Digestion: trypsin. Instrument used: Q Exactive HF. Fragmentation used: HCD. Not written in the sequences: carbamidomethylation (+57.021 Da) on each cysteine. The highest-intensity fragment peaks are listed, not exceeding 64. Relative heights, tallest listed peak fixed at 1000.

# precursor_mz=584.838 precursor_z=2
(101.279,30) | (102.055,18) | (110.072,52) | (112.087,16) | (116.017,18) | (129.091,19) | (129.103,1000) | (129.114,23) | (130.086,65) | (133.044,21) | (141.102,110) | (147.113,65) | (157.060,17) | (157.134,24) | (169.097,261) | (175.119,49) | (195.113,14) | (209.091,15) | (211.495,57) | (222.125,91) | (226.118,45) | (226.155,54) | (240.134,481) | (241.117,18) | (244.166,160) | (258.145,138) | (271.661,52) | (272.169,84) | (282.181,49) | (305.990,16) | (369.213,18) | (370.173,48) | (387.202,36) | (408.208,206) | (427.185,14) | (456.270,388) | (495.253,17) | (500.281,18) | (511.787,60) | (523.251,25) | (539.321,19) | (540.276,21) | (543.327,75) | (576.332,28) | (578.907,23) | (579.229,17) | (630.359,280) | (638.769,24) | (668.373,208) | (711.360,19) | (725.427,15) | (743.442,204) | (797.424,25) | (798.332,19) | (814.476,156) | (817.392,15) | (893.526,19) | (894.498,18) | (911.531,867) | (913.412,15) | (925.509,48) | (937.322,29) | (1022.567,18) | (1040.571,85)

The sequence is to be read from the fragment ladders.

In neutral form, the 2+ precursor at m/z 584.838 has a mass of 1167.661 Da.

y ladder, starting at 19.018 for water plus a proton, read from the C-terminus:
y1 147.113: +128.095 = K
y2 244.166: +97.053 = P
y? 543.327: +299.161 = possibly L/I + W (order not shown)
y? 630.359: +87.032 = S
y? 743.442: +113.083 = L/I
y? 814.476: +71.034 = A
y? 911.531: +97.055 = P
y? 1040.571: +129.040 = E
From the final y ion to the full peptide (MH+): 128.10 = K

The b series is read from the N-terminus and starts from a proton (1.007):
b2 258.145: +257.138 = possibly E + K, or R + T (order not shown)
b? 539.321: +281.176 = residues not identified by this step
b? 797.424: +258.103 = a mass that would fit E + E
b? 925.509: +128.085 = K
b? 1022.567: +97.058 = P
From: last b ion; to: whole peptide (MH+ - H2O); difference: 128.09 = K

Between the cleavages of b 797.424 and y 543.327, by the precursor mass: 171.08 = possibly G + N (order not shown)

Together the steps give KEPALS<171.08>KPK, with each open stretch written as its mass. I and L are not distinguished.

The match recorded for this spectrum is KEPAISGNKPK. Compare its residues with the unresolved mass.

171.08: GN, 171.064 by calculation
Calculated mass 1167.661 Da; observed 1167.661 Da.

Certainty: 99%
Peaks accounted for:
129.103	y1-18
911.531	y9
240.134	b2-18
456.270	y9^2
630.359	y6
169.097	int(PA)
743.442	y7
244.166	y2
814.476	y8
258.145	b2
141.102	int(PA-28)
1040.571	y10
272.169	y5^2
543.327	y5
147.113	y1
130.086	y1-17
511.787	b10^2
226.155	y2-18
282.181	int(PAI)
925.509	b9
387.202	int(SGNK)
576.332	precursor-17^2
797.424	b8
540.276	int(PAISGN)
893.526	y9-18
539.321	b5
241.117	b2-17
894.498	y9-17
102.055	Imm-E
1022.567	b10
369.213	int(PAIS)
725.427	y7-18